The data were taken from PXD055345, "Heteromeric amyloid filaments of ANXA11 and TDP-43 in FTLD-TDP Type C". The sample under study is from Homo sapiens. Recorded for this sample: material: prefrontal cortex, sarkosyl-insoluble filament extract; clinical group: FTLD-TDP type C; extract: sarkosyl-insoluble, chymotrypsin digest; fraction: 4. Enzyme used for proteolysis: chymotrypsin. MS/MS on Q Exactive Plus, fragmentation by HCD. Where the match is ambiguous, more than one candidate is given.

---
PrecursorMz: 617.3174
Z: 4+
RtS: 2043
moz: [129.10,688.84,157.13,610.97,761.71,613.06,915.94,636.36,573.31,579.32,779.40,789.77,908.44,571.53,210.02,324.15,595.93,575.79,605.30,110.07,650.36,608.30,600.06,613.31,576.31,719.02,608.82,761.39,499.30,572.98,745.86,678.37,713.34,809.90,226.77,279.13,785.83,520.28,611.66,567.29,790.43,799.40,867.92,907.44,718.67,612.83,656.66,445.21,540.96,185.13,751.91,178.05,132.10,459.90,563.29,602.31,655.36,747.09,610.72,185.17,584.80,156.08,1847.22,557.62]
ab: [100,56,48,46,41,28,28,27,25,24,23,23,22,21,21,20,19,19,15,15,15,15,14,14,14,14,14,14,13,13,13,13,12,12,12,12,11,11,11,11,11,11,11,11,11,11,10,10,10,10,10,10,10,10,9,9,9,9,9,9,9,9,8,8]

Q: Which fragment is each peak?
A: y4+ = 579.32; y5+ +A = 650.36; y6+ +E = 779.40; y7+ +E = 908.44; y9++ +NK = 575.79; y11++ +PE = 688.84; y12++ +N = 745.86; y13++ +K = 809.90; y15++ +PD = 915.94; y15+++ = 610.97; y16+++ +H = 656.66; y17+++ +W = 718.67; y18+++ +K = 761.39; b2+ +AL = 185.13; b4+ +KW = 499.30; b5+ +H = 636.36; b13+++ = 520.28; b14+++ +E = 563.29; y9-NH3++ = 567.29; y15-NH3++ = 907.44; a2+ = 157.13; precursor-NH3++++ = 613.06; WH internal = 324.15; immonium H = 110.07; precursor-NH3++++ isotope = 613.31

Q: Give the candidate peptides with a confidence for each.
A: ALKWHPDKNPENKEEAERKF (confident, 99%)

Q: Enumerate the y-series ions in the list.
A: y4, y5, y6, y7, y9, y11, y12, y13, y15, y16, y17 and y18.

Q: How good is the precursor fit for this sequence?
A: The calculated m/z is 617.3186, so the error is -1.9 ppm.

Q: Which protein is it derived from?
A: DnaJ homolog subfamily B member 6 (DNAJB6, O75190), residues 27 to 46 (not unique: other genes encoding it, 1).

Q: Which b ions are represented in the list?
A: b2, b4, b5, b13 and b14.